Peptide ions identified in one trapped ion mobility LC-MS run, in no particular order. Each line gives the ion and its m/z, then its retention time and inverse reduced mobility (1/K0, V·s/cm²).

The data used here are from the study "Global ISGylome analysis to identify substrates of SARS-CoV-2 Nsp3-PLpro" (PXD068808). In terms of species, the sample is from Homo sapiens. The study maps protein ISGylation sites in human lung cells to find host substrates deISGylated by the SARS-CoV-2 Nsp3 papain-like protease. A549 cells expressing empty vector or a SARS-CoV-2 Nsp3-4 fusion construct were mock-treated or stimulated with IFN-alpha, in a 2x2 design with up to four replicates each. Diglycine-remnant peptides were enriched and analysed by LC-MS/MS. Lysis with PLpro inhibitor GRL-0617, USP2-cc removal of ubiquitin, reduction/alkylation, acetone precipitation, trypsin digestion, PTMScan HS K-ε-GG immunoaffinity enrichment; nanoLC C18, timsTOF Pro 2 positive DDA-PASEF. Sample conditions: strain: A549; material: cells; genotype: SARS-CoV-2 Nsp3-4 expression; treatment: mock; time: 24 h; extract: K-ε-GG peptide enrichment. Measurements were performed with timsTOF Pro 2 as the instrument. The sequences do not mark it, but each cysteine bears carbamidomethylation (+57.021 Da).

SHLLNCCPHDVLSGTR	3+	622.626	26.9	0.794
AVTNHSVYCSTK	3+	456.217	17.4	0.735
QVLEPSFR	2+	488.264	29.8	0.774
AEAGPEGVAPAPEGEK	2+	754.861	23.3	0.931
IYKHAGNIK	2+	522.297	15.4	0.806
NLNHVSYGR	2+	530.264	19.2	0.818
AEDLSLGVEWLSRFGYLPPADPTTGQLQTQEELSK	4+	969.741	51.4	1.108
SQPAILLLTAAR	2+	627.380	42.8	0.888
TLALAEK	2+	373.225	23.6	0.763
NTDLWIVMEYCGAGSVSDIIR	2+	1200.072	52.1	1.244
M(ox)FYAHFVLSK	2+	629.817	33.9	0.906
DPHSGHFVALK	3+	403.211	22.7	0.724
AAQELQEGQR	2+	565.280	17.3	0.806
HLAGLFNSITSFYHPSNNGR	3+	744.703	41.9	0.920
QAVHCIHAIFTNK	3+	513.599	26.0	0.769
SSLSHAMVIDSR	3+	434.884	26.1	0.714
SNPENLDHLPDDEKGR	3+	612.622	23.5	0.793
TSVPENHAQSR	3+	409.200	14.2	0.712
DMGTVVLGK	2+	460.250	30.5	0.776
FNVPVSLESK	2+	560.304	35.3	0.826
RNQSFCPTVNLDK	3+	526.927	28.0	0.718
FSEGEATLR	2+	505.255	24.7	0.791
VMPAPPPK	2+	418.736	21.3	0.712
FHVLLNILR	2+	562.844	41.1	0.852
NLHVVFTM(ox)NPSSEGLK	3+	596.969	32.4	0.783
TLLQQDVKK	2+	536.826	23.6	0.840
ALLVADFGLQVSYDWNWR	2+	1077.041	56.3	1.185
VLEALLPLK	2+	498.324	42.2	0.801
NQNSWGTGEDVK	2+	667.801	23.3	0.887
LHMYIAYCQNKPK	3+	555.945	27.1	0.822
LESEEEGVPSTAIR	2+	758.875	27.7	0.945
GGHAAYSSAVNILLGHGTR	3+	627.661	35.6	0.856
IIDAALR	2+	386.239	26.5	0.716
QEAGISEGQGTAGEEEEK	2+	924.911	20.4	1.031
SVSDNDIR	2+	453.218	17.9	0.750
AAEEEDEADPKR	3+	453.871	14.8	0.726
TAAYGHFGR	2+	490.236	21.1	0.793
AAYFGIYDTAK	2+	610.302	35.4	0.905
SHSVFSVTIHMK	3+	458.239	30.8	0.744
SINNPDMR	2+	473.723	19.7	0.759
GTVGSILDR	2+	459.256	29.1	0.775
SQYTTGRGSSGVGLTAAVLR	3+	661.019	33.4	0.901
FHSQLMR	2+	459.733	21.7	0.775
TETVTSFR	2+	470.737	24.4	0.775
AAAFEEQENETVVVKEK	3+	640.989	26.9	0.846
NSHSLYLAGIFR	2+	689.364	39.1	0.927
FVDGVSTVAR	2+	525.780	27.2	0.802
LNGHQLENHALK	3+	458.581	20.1	0.732
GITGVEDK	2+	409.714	19.6	0.713
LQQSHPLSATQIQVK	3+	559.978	26.9	0.836
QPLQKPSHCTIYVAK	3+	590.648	22.8	0.839
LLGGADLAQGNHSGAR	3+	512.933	27.8	0.775
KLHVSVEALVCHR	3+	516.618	29.1	0.788